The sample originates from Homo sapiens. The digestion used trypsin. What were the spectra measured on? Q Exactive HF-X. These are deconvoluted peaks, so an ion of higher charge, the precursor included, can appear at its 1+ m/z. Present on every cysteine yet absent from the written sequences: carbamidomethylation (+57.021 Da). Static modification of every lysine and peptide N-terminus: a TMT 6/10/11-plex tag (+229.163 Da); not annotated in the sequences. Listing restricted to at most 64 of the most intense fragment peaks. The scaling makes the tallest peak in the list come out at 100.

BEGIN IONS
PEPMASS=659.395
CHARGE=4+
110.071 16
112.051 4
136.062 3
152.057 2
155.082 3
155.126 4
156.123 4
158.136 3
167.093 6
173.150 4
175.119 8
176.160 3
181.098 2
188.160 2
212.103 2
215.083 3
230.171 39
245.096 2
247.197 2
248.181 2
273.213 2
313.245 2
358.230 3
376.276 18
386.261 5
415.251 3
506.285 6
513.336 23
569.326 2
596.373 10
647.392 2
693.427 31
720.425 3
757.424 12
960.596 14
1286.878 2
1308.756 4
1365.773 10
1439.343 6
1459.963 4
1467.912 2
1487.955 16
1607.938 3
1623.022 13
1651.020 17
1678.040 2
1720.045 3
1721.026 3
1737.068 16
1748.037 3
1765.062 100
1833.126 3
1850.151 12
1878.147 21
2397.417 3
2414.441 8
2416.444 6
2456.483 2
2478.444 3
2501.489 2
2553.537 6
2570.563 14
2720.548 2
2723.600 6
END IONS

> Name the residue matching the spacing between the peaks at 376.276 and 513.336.
Observed difference: 137.060. Matching residue: histidine (H). Residue mass: 137.059.

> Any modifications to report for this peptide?
Reportable modification: yes; oxidation on M13.

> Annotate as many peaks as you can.
mz,ion
110.071,H immonium
230.171,intact tag
245.096,internal-PM[+15.9949]
376.276,y1
513.336,y2
569.326,y10+++
596.373,y3-CH4SO
693.427,y4-CH4SO
757.424,y4
1286.878,b6
1459.963,a8
1487.955,b8
1623.022,a9
1651.020,b9
1737.068,a10
1748.037,b10-NH3
1765.062,b10
1850.151,a11
1878.147,b11

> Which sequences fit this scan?
KAASLKSNYNLPM[+15.9949]HK, very high

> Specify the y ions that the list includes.
y1, y2, y4 and y10.

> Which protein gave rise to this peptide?
Large ribosomal subunit protein uL4 (RPL4, P36578), residues 269 to 283.